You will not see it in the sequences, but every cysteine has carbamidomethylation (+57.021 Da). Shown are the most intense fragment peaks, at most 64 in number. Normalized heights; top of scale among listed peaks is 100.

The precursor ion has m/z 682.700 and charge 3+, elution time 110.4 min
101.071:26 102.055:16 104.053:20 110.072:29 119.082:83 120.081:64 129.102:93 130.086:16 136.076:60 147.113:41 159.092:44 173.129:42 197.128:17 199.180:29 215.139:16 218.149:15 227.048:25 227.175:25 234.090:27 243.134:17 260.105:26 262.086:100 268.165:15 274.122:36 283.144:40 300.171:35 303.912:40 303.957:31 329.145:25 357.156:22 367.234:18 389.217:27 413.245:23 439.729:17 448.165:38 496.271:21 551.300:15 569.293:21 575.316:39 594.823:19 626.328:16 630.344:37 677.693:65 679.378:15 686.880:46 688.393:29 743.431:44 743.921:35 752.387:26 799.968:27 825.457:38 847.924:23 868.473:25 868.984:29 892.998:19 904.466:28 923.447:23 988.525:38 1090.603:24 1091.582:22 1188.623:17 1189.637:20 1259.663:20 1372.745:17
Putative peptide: TCWLILASIYHLGAAGATK, 99%
PTMs: only the fixed ones | Molecular formula: C94H148N24O25S | Calculated mass: 2045.0768 Da | From protein: Unconventional myosin-XVIIIa (Myo18a, Q9JMH9) | Location: 661-679 | Precursor neutral mass: 2045.078 Da | Stretches of unproven order: T1-C2, G13-T18
Ion assignments:
101.071 26 n/a
102.055 16 n/a
104.053 20 n/a
110.072 29 imm H
119.082 83 n/a
120.081 64 n/a
129.102 93 y1-H2O
130.086 16 y1-NH3
136.076 60 imm Y
147.113 41 y1
159.092 44 imm W
173.129 42 n/a
197.128 17 n/a
199.180 29 n/a
215.139 16 n/a
218.149 15 n/a
227.048 25 n/a
227.175 25 n/a
234.090 27 a2
243.134 17 n/a
260.105 26 n/a
262.086 100 b2
268.165 15 n/a
274.122 36 n/a
283.144 40 n/a
300.171 35 n/a
303.912 40 n/a
303.957 31 n/a
329.145 25 n/a
357.156 22 n/a
367.234 18 n/a
389.217 27 n/a
413.245 23 n/a
439.729 17 n/a
448.165 38 b3
496.271 21 n/a
551.300 15 y11^2+
569.293 21 n/a
575.316 39 y7
594.823 19 y12^2+
626.328 16 n/a
630.344 37 y13^2+
677.693 65 n/a
679.378 15 n/a
686.880 46 y14^2+
688.393 29 y8
743.431 44 y15^2+
743.921 35 n/a
752.387 26 n/a
799.968 27 y16^2+
825.457 38 y9
847.924 23 n/a
868.473 25 n/a
868.984 29 n/a
892.998 19 y17^2+
904.466 28 n/a
923.447 23 n/a
988.525 38 y10
1090.603 24 n/a
1091.582 22 n/a
1188.623 17 y12
1189.637 20 n/a
1259.663 20 y13
1372.745 17 y14

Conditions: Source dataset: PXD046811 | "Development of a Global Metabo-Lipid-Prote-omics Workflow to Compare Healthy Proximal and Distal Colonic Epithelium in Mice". Taxonomy: Mus musculus. Sample details: genotype: wild type; health: healthy. Cleavage enzyme: trypsin. Spectra from Q Exactive HF-X, fragmentation method HCD.